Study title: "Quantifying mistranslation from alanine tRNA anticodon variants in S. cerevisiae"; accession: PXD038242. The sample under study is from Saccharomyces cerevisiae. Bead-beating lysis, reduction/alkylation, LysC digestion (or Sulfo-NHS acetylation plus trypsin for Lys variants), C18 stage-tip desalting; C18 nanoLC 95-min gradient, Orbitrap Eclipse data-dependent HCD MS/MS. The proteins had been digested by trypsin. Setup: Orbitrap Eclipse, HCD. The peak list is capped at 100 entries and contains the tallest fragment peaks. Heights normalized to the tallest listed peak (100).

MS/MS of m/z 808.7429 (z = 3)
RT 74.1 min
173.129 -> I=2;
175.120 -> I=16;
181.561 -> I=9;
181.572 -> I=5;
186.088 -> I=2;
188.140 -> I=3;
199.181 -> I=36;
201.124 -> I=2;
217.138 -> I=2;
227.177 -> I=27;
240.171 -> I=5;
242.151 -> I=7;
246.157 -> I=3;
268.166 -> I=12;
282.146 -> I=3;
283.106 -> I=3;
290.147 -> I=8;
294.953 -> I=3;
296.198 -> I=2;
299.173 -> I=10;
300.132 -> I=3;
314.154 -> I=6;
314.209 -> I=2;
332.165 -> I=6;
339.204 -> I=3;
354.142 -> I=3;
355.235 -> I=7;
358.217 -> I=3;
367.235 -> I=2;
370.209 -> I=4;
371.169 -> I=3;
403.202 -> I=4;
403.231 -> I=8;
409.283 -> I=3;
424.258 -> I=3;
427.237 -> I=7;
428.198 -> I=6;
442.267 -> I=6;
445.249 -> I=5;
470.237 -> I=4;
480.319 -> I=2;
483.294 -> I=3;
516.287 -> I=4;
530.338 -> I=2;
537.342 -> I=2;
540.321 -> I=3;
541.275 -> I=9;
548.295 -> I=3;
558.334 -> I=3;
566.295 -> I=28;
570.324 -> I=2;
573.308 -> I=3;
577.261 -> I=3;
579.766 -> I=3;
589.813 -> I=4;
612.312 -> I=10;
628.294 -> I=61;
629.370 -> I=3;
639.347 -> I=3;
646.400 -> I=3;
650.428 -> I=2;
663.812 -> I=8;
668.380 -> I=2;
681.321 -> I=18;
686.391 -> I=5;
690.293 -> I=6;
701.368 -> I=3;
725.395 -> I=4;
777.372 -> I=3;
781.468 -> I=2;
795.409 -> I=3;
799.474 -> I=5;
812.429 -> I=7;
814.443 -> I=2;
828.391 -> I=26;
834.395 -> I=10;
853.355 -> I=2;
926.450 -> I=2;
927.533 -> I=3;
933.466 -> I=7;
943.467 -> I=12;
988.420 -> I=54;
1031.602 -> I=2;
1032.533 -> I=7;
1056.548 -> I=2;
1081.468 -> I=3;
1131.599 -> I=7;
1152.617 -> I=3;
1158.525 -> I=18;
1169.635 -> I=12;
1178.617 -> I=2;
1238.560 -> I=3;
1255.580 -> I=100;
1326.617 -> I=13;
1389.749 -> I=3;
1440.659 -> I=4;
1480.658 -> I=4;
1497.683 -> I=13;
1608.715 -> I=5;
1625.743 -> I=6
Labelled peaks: 175.12 is y1+, 290.15 is y2+, 403.23 is y3+, 566.30 is y4+, 681.32 is y5+, 828.39 is y6+, 988.42 is y7+, 1158.53 is y8+, 579.77 is y8++, 1255.58 is y9+, 628.29 is y9++, 1326.62 is y10+, 663.81 is y10++, 1440.66 is y11+, 1497.68 is y12+, 1625.74 is y13+, 227.18 is b2+, 358.22 is b3+, 445.25 is b4+, 558.33 is b5+, 629.37 is b6+, 799.47 is b7+, 927.53 is b8+, 1169.64 is b11+, 1238.56 is y9-NH3+, 1480.66 is y12-NH3+, 1608.72 is y13-NH3+, 427.24 is b4-H2O+, 540.32 is b5-H2O+, 781.47 is b7-H2O+, 1152.62 is b11-NH3+, 199.18 is a2+, 530.34 is a5+, 173.13 is int. SL-CO, 186.09 is int. QG, 201.12 is int. SL, 240.17 is int. PK[Acetyl]-CO, 242.15 is int. AK[Acetyl], 268.17 is int. PK[Acetyl], 299.17 is int. K[Acetyl]Q, 300.13 is int. QGN, 314.15 is int. LMS-H2O, 332.17 is int. LMS, 339.20 is int. APK[Acetyl], 355.24 is int. LAK[Acetyl], 370.21 is int. AK[Acetyl]Q, 371.17 is int. QGNA, 403.20 is int. MSLA, 428.20 is int. PK[Acetyl]C[Carbamidomethyl], 442.27 is int. SLAK[Acetyl], 470.24 is int. K[Acetyl]QGN, 483.29 is int. LAK[Acetyl]Q, 690.29 is int. PK[Acetyl]C[Carbamidomethyl]FD, 853.36 is int. PK[Acetyl]C[Carbamidomethyl]FDY
Peptide: ILMSLAK[Acetyl]QGNAPK[Acetyl]C[Carbamidomethyl]FDYIDR (0.90)
Modified residues: acetylation on K7, acetylation on K13 and carbamidomethylation on C14 | Calculated mass: 2423.1977 Da | Precursor error: +3.8 ppm | Explained intensity: 77% | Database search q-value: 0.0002 | Source protein: High-affinity glutamine permease (GNP1, P48813) | Organism: Saccharomyces cerevisiae